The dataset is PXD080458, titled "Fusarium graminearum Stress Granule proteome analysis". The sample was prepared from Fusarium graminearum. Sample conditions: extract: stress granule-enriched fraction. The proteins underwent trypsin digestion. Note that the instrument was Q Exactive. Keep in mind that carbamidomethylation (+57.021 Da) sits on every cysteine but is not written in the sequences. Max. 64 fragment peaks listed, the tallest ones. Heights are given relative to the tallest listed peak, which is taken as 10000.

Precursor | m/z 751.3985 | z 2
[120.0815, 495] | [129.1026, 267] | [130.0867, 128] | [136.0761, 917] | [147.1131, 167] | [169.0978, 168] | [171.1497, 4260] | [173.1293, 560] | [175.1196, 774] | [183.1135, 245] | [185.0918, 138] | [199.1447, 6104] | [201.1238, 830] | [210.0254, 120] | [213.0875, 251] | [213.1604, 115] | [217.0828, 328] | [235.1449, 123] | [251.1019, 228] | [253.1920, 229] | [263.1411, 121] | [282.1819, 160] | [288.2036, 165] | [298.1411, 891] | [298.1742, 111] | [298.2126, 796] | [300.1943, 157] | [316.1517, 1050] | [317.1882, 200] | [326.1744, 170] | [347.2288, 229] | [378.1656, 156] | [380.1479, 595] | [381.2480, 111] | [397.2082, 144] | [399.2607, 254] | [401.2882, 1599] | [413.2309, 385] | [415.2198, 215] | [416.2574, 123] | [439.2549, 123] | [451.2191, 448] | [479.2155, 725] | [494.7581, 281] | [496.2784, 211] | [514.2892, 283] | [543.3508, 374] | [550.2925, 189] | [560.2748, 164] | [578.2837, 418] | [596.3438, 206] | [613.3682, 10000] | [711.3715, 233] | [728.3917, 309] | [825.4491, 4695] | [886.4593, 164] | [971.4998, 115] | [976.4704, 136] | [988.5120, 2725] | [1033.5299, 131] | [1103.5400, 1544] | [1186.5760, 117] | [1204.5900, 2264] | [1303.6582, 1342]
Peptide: VVVTDYPDPDIIR 99%
PTMs: none
Elemental formula: C68H108N16O22
Calculated monoisotopic mass: 1500.7824 Da
Explained intensity: 90%
Source protein: Protein N-terminal and lysine N-methyltransferase EFM7 (EFM7, Q4I2X5)
Protein's organism: Gibberella zeae
Observed mass: 1500.782 Da
Peak annotations: imm(Y) = 136.0761, a2 = 171.1497, VT-CO internal = 173.1293, y1 = 175.1196, VT-H2O internal = 183.1135, PD-CO internal = 185.0918, b2 = 199.1447, VT internal = 201.1238, PD internal = 213.0875, TD internal = 217.0828, VVT-H2O internal = 282.1819, y2 = 288.2036, VTD-H2O internal = 298.1411, b3 = 298.2126, VVT internal = 300.1943, VTD internal = 316.1517, PDI internal = 326.1744, TDY internal = 380.1479, b4-H2O = 381.2480, b4 = 399.2607, y3 = 401.2882, y7^2 = 413.2309, VVTD internal = 415.2198, PDII internal = 439.2549, VTDY internal = 479.2155, y8^2 = 494.7581, b5-H2O = 496.2784, b5 = 514.2892, y5-NH3 = 596.3438, y5 = 613.3682, y6-NH3 = 711.3715, y6 = 728.3917, y7 = 825.4491, y8 = 988.5120, y9 = 1103.5400, y10-H2O = 1186.5760, y10 = 1204.5900, y11 = 1303.6582